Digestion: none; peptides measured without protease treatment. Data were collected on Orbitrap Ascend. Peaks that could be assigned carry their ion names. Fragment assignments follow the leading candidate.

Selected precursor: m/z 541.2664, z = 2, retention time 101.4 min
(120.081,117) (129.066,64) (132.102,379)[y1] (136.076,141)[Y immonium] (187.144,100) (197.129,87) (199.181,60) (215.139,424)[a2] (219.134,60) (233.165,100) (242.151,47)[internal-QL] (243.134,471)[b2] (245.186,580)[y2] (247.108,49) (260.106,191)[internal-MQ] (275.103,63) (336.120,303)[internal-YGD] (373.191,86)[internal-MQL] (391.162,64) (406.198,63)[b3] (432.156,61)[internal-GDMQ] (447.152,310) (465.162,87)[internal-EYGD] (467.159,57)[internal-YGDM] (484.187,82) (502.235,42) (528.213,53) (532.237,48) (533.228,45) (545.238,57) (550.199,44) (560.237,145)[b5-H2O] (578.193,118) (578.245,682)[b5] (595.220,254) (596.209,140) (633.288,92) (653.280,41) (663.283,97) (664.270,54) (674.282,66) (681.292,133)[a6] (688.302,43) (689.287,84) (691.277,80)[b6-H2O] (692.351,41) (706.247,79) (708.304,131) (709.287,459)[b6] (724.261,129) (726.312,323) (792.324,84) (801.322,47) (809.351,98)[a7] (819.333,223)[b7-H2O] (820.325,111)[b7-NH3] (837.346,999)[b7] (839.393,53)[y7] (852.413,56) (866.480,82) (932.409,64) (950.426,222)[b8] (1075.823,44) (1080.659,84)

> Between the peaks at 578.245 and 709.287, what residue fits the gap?
Measured gap 131.042 versus residue mass 131.040: a match to methionine (M).

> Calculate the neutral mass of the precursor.
By the relation M = (m/z − 1.00728) × 2, M is 1080.518 Da.

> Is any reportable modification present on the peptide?
No reportable modification.

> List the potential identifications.
1. IEYGDMQLI, 0.99